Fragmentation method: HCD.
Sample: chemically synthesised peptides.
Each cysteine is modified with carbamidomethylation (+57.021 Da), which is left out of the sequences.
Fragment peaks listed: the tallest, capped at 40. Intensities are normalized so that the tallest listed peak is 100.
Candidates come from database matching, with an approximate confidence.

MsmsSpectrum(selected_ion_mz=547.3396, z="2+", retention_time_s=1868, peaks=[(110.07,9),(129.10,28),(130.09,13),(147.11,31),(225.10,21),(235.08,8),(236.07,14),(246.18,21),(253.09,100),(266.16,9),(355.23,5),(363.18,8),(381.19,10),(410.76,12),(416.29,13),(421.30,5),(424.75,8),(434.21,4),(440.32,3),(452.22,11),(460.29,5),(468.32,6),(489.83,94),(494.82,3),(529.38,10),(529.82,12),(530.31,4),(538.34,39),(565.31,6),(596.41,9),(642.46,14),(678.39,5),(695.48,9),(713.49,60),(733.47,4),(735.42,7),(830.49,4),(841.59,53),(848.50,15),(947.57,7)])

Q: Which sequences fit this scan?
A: DHKALLGLVK
Assignment confidence: firm

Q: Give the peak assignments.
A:
m/z 110.07: imm. H
m/z 129.10: y1-H2O
m/z 130.09: y1-NH3
m/z 147.11: y1
m/z 225.10: a2
m/z 235.08: b2-H2O
m/z 246.18: y2
m/z 253.09: b2
m/z 266.16: int(HK)
m/z 355.23: int(ALLG)
m/z 363.18: b3-H2O
m/z 381.19: b3
m/z 416.29: y4
m/z 421.30: y8²⁺
m/z 424.75: b8²⁺
m/z 434.21: b4-H2O
m/z 452.22: b4
m/z 489.83: y9²⁺
m/z 538.34: precursor-H2O²⁺
m/z 565.31: b5
m/z 642.46: y6
m/z 678.39: b6
m/z 713.49: y7
m/z 735.42: b7
m/z 830.49: b8-H2O
m/z 841.59: y8
m/z 848.50: b8
m/z 947.57: b9

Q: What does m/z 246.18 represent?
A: m/z 246.18: y2, the last 2 residues (VK), charge 1+.